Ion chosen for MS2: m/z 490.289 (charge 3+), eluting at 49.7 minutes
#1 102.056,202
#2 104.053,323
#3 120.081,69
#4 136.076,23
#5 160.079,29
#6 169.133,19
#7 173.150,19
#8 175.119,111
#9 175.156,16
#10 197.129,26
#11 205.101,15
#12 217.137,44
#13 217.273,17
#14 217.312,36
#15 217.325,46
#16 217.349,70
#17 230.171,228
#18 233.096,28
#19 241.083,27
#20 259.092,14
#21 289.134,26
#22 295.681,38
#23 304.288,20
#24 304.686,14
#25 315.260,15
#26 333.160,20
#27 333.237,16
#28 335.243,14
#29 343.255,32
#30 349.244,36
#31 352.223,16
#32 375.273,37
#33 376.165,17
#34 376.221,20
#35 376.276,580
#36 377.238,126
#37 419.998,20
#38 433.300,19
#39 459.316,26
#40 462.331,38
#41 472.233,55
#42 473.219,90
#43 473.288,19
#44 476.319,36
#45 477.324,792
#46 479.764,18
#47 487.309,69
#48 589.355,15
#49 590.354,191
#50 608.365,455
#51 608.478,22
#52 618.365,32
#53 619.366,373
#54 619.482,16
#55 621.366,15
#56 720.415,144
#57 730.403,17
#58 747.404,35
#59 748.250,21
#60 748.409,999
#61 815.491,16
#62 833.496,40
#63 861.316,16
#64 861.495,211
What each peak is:
* 376.276 = y1 +K[TMT6plex]
* 477.324 = y2 +T
* 608.365 = y3 +M
* 304.686 = y3^2+
* 377.238 = b1 +[TMT6plex]-F
* 619.366 = b3 +LE
* 748.409 = b4 +E
* 861.495 = b5 +I
* 459.316 = y2-18
* 590.354 = y3-18
* 295.681 = y3-18^2+
* 352.223 = y4-18^2+
* 730.403 = b4-18
* 349.244 = a1
* 462.331 = a2
* 720.415 = a4
* 833.496 = a5
* 205.101 = int. MT-28
* 233.096 = int. MT
* 241.083 = int. EE-18
* 259.092 = int. EE
* 102.056 = imm E
* 104.053 = imm M
* 120.081 = imm F
* 230.171 = whole tag
Putative IDs:
1. [TMT6plex]-FLEEIMTK[TMT6plex] | almost certain
Modified residues: a TMT 6/10/11-plex tag on the N-terminus and a TMT 6/10/11-plex tag on K8
Formula: C62[13C]8H115N11[15N]2O18S
Theoretical neutral mass: 1467.8413 Da
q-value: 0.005
Protein: Inosine-5'-monophosphate dehydrogenase 2 (Impdh2, E9PU28)
Location: 174-181
Organism: Rattus norvegicus
Stretches of unproven order: L2-E3

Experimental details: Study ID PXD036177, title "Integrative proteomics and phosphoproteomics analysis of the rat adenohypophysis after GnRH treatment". Origin (species): Rattus norvegicus. Conditions of this sample: material: adenohypophysis; multiplexed conditions: negative control and GnRH (gonadorelin) treated. Proteins were subjected to digestion with trypsin. Instrument = Q Exactive HF; fragmentation = HCD.